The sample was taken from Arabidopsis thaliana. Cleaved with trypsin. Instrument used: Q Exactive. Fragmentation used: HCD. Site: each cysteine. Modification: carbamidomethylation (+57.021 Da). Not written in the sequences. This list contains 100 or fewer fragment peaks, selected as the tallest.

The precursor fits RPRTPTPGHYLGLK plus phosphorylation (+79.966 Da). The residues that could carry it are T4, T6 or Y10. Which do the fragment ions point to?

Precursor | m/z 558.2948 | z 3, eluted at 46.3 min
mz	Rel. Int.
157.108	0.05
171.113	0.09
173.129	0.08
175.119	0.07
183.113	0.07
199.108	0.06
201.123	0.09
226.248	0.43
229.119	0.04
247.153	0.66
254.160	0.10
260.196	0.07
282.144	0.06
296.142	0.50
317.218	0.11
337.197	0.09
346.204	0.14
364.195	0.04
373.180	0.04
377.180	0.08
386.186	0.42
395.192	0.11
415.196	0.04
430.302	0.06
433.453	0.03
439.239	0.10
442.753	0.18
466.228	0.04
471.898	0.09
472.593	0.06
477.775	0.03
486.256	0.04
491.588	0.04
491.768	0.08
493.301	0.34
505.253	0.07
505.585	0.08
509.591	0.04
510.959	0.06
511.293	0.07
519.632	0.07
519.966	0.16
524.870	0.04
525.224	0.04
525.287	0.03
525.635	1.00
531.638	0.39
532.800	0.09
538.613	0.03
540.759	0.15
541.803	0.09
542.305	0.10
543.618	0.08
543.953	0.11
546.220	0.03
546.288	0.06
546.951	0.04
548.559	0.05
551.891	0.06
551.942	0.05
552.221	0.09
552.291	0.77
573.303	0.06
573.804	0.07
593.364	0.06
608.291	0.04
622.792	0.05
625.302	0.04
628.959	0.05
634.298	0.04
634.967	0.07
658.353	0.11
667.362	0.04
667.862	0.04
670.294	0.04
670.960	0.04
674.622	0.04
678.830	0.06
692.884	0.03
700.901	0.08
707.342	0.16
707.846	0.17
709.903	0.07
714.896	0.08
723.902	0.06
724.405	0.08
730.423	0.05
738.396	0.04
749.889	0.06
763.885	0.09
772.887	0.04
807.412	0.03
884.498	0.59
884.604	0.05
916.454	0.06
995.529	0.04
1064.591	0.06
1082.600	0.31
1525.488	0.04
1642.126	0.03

Modification site T4, peptide RPRT(+79.97)PTPGHYLGLK. The evidence from b4^2 at 296.142, y10^2 at 541.803 and y10 at 1082.600 fits T4 and not T6. T4, not Y10, is consistent with b4^2 at 296.142, y8 at 884.498 and y10 at 1082.600.

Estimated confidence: confident, 99%
Peak labels: parent-H3PO4^3 (525.64); parent-H2O^3 (552.29); b4-H3PO4^2 (247.15); y8 (884.50); b4^2 (296.14); b6-H2O^2 (386.19); b4-H3PO4 (493.30); y10 (1082.60); y8^2 (442.75); b12^2 M+1 (707.85); b12^2 (707.34); b9^2 (540.76); b6-H3PO4^2 (346.20); y3 (317.22); b6^2 (395.19); b12-H3PO4^2 (658.35); y10^2 M+1 (542.31); b2 (254.16); internal-LG (171.11); b13^2 (763.89); y10^2 (541.80); y10-H2O^2 (532.80); b13-H3PO4^2 (714.90); b9-H3PO4^2 (491.77); y2 (260.20); y13-H3PO4^2 (709.90); b10-H3PO4^2 M+1 (573.80); internal-PT (199.11); b11^2 (678.83); y10-H2O (1064.59); y4 (430.30); y5 (593.36); b10-H3PO4^2 (573.30); y6 (730.42)